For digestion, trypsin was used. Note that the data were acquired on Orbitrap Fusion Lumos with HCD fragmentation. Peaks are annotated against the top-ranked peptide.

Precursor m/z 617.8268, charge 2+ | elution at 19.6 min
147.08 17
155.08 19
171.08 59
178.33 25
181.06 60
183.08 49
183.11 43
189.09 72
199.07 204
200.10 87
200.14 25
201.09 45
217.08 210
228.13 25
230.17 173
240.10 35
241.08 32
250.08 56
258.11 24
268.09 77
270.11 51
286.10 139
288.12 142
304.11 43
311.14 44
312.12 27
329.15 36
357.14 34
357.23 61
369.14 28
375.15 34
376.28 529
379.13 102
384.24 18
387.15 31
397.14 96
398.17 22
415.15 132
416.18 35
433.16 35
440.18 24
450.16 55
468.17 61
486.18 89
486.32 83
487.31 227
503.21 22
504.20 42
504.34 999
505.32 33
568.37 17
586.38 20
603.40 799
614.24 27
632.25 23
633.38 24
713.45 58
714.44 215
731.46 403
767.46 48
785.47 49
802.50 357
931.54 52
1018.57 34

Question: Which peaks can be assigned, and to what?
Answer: 376.28 [y1], 504.34 [y2], 603.40 [y3], 731.46 [y4], 802.50 [y5], 931.54 [y6], 1018.57 [y7], 217.08 [b2], 304.11 [b3], 433.16 [b4], 504.20 [b5], 632.25 [b6], 486.32 [y2-H2O], 487.31 [y2-NH3], 586.38 [y3-NH3], 713.45 [y4-H2O], 714.44 [y4-NH3], 785.47 [y5-NH3], 199.07 [b2-H2O], 286.10 [b3-H2O], 415.15 [b4-H2O], 486.18 [b5-H2O], 614.24 [b6-H2O], 189.09 [a2], 183.08 [int EA-H2O], 200.10 [int AQ], 200.14 [int QV-CO], 201.09 [int EA], 228.13 [int QV], 270.11 [int SEA-H2O], 288.12 [int SEA], 311.14 [int EAQ-H2O], 329.15 [int EAQ], 375.15 [int SSEA], 416.18 [int SEAQ], 230.17 [whole tag]

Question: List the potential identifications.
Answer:
* ESSEAQVQK[+229.1629] - confident

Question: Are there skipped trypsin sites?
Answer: Zero.

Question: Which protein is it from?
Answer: Protein PRRC2C (PRRC2C, Q9Y520), residues 865 to 873.

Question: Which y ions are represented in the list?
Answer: y1, y2, y3, y4, y5, y6 and y7.